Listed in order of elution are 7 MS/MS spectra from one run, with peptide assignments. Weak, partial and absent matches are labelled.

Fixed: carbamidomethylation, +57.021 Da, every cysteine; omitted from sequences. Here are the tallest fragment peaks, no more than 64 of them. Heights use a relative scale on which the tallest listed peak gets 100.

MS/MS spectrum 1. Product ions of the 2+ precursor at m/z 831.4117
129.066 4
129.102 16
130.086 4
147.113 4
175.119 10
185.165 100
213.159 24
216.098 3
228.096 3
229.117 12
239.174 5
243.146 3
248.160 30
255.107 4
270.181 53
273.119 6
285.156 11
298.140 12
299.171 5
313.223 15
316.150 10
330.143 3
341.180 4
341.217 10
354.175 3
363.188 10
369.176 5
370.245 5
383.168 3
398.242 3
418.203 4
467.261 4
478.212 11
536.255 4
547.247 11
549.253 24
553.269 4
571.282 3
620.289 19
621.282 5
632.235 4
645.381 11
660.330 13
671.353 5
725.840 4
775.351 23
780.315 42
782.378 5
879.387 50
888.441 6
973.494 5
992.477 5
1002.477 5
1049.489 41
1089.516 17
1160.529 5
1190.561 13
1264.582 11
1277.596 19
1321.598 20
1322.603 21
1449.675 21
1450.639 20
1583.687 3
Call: VIGAGSQGIVCAADDTK
Estimated confidence: very strong
Theoretical neutral mass: 1660.8090 Da | Order not shown by the fragments: V1-I2, S6-Q7
Peaks accounted for:
| m/z | ion |
|---|---|
| 147.113 | y1 |
| 248.160 | y2 |
| 363.188 | y3 |
| 478.212 | y4 |
| 549.253 | y5 |
| 620.289 | y6 |
| 780.315 | y7 |
| 879.387 | y8 |
| 992.477 | y9 |
| 1049.489 | y10 |
| 1264.582 | y12 |
| 1321.598 | y13 |
| 1449.675 | y15 |
| 213.159 | b2 |
| 270.181 | b3 |
| 341.217 | b4 |
| 398.242 | b5 |
| 129.102 | y1-H2O |
| 130.086 | y1-NH3 |
| 1160.529 | y11-NH3 |
| 467.261 | b6-H2O |
| 185.165 | a2 |
| 313.223 | a4 |
| 370.245 | a5 |
| 129.066 | internal GA |
| 216.098 | internal SQ |
| 255.107 | internal GSQ-H2O |
| 273.119 | internal GSQ |
| 299.171 | internal QGI |
| 330.143 | internal GSQG |
| 1322.603 | y13 M+1 |

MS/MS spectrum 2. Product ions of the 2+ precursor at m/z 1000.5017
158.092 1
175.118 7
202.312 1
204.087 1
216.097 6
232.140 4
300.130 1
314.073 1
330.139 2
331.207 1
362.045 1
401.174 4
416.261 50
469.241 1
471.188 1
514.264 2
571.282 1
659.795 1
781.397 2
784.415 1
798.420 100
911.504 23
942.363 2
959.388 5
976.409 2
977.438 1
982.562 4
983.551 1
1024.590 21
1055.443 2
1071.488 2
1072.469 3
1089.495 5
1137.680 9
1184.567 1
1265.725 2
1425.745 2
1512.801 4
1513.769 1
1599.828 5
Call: TNNASSCQIIIPQNQVGR
Estimated confidence: very strong
Theoretical neutral mass: 1998.9905 Da | Order not shown by the fragments: T1-N2, P12-Q15
Peaks accounted for:
| m/z | ion |
|---|---|
| 175.118 | y1 |
| 232.140 | y2 |
| 331.207 | y3 |
| 798.420 | y7 |
| 911.504 | y8 |
| 1024.590 | y9 |
| 1137.680 | y10 |
| 1265.725 | y11 |
| 1425.745 | y12 |
| 1512.801 | y13 |
| 1599.828 | y14 |
| 216.097 | b2 |
| 330.139 | b3 |
| 401.174 | b4 |
| 976.409 | b9 |
| 1089.495 | b10 |
| 158.092 | y1-NH3 |
| 781.397 | y7-NH3 |
| 471.188 | b5-NH3 |
| 959.388 | b9-NH3 |
| 1071.488 | b10-H2O |
| 1072.469 | b10-NH3 |
| 1184.567 | b11-H2O |
| 300.130 | internal NNA |

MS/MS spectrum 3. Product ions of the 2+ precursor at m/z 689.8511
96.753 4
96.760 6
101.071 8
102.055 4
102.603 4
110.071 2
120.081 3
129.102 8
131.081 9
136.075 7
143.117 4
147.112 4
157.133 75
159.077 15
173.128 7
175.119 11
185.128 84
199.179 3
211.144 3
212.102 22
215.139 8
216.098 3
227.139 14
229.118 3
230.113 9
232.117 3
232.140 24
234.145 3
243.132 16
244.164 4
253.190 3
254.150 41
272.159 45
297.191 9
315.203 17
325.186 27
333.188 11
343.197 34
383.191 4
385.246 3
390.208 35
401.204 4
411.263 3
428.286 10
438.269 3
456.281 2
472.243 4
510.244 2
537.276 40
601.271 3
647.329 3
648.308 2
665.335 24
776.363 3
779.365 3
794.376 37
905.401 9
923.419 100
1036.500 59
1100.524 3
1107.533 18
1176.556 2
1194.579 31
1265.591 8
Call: IASALEEQFGTGR
Estimated confidence: very strong
Theoretical neutral mass: 1377.6888 Da | Order not shown by the fragments: I1-A2
Peaks accounted for:
| m/z | ion |
|---|---|
| 175.119 | y1 |
| 232.140 | y2 |
| 333.188 | y3 |
| 390.208 | y4 |
| 537.276 | y5 |
| 665.335 | y6 |
| 794.376 | y7 |
| 923.419 | y8 |
| 1036.500 | y9 |
| 1107.533 | y10 |
| 1194.579 | y11 |
| 185.128 | b2 |
| 272.159 | b3 |
| 343.197 | b4 |
| 456.281 | b5 |
| 647.329 | y6-H2O |
| 648.308 | y6-NH3 |
| 776.363 | y7-H2O |
| 905.401 | y8-H2O |
| 510.244 | y9-NH3²⁺ |
| 1176.556 | y11-H2O |
| 254.150 | b3-H2O |
| 325.186 | b4-H2O |
| 438.269 | b5-H2O |
| 157.133 | a2 |
| 244.164 | a3 |
| 315.203 | a4 |
| 428.286 | a5 |
| 131.081 | internal AS-CO |
| 159.077 | internal AS |
| 212.102 | internal ASA-H2O |
| 215.139 | internal LE-CO |
| 216.098 | internal GTG |
| 230.113 | internal ASA |
| 243.132 | internal LE |
| 401.204 | internal SALE |
| 101.071 | imm(Q) |
| 102.055 | imm(E) |
| 120.081 | imm(F) |

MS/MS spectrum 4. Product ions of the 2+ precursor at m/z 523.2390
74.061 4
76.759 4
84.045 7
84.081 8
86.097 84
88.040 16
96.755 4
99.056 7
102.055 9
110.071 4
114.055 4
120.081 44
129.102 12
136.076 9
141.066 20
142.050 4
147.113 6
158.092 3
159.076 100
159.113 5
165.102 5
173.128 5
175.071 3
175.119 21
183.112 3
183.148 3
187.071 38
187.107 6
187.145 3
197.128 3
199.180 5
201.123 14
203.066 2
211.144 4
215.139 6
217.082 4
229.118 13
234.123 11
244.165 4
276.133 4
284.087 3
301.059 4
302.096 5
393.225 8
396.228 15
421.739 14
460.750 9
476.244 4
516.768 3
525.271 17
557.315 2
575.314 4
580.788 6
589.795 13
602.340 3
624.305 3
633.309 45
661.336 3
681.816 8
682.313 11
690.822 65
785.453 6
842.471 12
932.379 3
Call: ISFDEFCK
Estimated confidence: moderate
Peaks accounted for:
| m/z | ion |
|---|---|
| 147.113 | y1 |
| 932.379 | y7 |
| 201.123 | b2 |
| 129.102 | y1-H2O |
| 183.112 | b2-H2O |
| 173.128 | a2 |
| 84.045 | imm(E-H2O) |
| 84.081 | imm(K-NH3) |
| 86.097 | imm(L/I) |
| 88.040 | imm(D) |
| 102.055 | imm(E) |
| 120.081 | imm(F) |

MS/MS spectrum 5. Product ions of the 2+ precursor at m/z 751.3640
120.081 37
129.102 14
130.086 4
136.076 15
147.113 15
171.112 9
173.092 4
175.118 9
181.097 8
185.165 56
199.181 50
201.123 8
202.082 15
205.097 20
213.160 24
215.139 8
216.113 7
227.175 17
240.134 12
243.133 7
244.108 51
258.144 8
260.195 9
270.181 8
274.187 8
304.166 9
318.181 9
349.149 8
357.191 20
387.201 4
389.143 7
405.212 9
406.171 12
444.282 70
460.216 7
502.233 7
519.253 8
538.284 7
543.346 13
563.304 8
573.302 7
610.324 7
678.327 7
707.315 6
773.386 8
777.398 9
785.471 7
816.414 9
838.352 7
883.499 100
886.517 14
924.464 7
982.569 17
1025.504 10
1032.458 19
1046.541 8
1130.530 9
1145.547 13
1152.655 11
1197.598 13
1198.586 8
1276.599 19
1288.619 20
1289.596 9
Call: GWLLGGYAAYDTSK
Estimated confidence: strong
Theoretical neutral mass: 1500.7249 Da | Order not shown by the fragments: G1-W2, G5-S13
Peaks accounted for:
| m/z | ion |
|---|---|
| 147.113 | y1 |
| 1032.458 | y10 |
| 1145.547 | y11 |
| 244.108 | b2 |
| 357.191 | b3 |
| 129.102 | y1-H2O |
| 130.086 | y1-NH3 |
| 216.113 | a2 |
| 136.076 | imm(Y) |
Another precursor seems to contribute: NSFGLVPAAQLEVR (2+, m/z 750.91): y1 175.118, b2 202.082, y2 274.187, b3 349.149, b4 406.171, b5 519.253, y8 883.499, y9 982.569

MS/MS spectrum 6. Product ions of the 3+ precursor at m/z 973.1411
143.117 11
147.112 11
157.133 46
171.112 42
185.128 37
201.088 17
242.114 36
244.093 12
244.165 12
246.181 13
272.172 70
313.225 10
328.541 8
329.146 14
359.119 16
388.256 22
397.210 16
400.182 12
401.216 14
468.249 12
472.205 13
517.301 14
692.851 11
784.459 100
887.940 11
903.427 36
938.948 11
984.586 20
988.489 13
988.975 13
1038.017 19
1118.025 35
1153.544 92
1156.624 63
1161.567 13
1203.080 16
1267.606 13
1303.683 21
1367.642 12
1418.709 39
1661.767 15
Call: AIAEQVACVVAPNRDIEHIEEGDEPR
Estimated confidence: strong
Theoretical neutral mass: 2916.4036 Da | Order not shown by the fragments: A1-I2, A3-Q5, P12-D23, P25-R26
Peaks accounted for:
| m/z | ion |
|---|---|
| 272.172 | y2 |
| 401.216 | y3 |
| 903.427 | y15²⁺ |
| 938.948 | y16²⁺ |
| 988.489 | y17²⁺ |
| 1038.017 | y18²⁺ |
| 1118.025 | y19²⁺ |
| 1153.544 | y20²⁺ |
| 1203.080 | y21²⁺ |
| 185.128 | b2 |
| 157.133 | a2 |
| 329.146 | internal AEQ |

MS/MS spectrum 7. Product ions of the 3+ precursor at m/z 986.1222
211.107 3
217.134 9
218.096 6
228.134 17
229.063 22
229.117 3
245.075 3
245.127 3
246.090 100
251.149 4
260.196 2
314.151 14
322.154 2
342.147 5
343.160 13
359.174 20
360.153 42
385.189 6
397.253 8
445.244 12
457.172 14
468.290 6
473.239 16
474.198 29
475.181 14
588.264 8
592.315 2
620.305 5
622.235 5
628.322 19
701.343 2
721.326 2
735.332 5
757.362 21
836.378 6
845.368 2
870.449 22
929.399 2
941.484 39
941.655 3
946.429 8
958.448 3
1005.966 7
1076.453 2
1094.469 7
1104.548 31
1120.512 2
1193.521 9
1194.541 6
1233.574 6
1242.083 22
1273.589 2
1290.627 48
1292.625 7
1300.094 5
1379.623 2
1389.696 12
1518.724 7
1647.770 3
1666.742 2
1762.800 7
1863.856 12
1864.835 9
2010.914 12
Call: MNLDPFDIFTDEEVWYALECAHLK
Estimated confidence: very strong
Theoretical neutral mass: 2955.3459 Da | Order not shown by the fragments: M1-N2, P5-I8, L23-K24
Peaks accounted for:
| m/z | ion |
|---|---|
| 260.196 | y2 |
| 397.253 | y3 |
| 468.290 | y4 |
| 628.322 | y5 |
| 757.362 | y6 |
| 870.449 | y7 |
| 941.484 | y8 |
| 1104.548 | y9 |
| 1290.627 | y10 |
| 1389.696 | y11 |
| 1518.724 | y12 |
| 1647.770 | y13 |
| 1762.800 | y14 |
| 1863.856 | y15 |
| 2010.914 | y16 |
| 1005.966 | y16²⁺ |
| 1242.083 | y20²⁺ |
| 246.090 | b2 |
| 359.174 | b3 |
| 474.198 | b4 |
| 946.429 | b8 |
| 1194.541 | b10 |
| 1666.742 | b14 |
| 1273.589 | y10-NH3 |
| 1233.574 | y20-NH3²⁺ |
| 229.063 | b2-NH3 |
| 342.147 | b3-NH3 |
| 457.172 | b4-NH3 |
| 929.399 | b8-NH3 |
| 218.096 | a2 |
| 217.134 | internal PF-CO |
| 228.134 | internal NL |
| 229.117 | internal LD |
| 245.075 | internal DE |
| 245.127 | internal PF |
| 251.149 | internal HL |
| 343.160 | internal NLD |
| 360.153 | internal DPF |
| 473.239 | internal LDPF |
| 475.181 | internal DPFD |
| 620.305 | internal PFDIF |

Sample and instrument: The biological material was derived from Trichoplax sp. H2. Recorded for this sample: material: whole animals. The protease here was trypsin. Instrument and fragmentation method: Q Exactive, HCD.